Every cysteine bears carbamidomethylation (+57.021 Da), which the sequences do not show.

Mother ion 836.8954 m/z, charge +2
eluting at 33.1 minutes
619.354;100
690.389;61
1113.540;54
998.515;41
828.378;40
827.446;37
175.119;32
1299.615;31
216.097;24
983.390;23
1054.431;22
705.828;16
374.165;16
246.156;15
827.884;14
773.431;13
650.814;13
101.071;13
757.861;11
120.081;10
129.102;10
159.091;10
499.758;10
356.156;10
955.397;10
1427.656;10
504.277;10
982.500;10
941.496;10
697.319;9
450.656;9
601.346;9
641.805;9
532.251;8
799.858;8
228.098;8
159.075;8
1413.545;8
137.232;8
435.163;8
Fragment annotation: 101.071 -> imm(Q) | 159.075 -> b2 | 159.091 -> imm(W) | 175.119 -> y1 | 216.097 -> int. SQ | 228.098 -> b3-18 | 246.156 -> y2 | 356.156 -> b4-18 | 374.165 -> b4 | 499.758 -> y9^2 | 619.354 -> y5 | 641.805 -> y11-17^2 | 690.389 -> y6 | 705.828 -> y12-17^2 | 757.861 -> y13^2 | 827.446 -> y7 | 827.884 -> parent-18^2 | 828.378 -> parent-17^2 | 941.496 -> y8 | 955.397 -> a9 | 983.390 -> b9 | 998.515 -> y9 | 1054.431 -> b10 | 1113.540 -> y10 | 1299.615 -> y11 | 1427.656 -> b13
Sequence: ASSQWDGNHAPYLAR
Estimated probability: 99%
Modifications: none
Formula: C73H105N23O23
Monoisotopic mass: 1671.7754 Da
Share of listed intensity explained: 83%
Cleavages seen: 10 of 14
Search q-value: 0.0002
Measured neutral mass: 1671.776 Da

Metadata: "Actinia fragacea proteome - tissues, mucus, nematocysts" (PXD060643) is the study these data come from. Origin (species): Actinia fragacea. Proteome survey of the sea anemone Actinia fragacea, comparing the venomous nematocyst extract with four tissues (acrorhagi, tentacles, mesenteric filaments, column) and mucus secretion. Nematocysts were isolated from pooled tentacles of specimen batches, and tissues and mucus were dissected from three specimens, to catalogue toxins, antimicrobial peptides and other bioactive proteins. Experimental condition: material: nematocysts; extract: SDT buffer protein extract, trypsin digest. Proteins were cut into peptides with trypsin. Spectrometer: Q Exactive HF.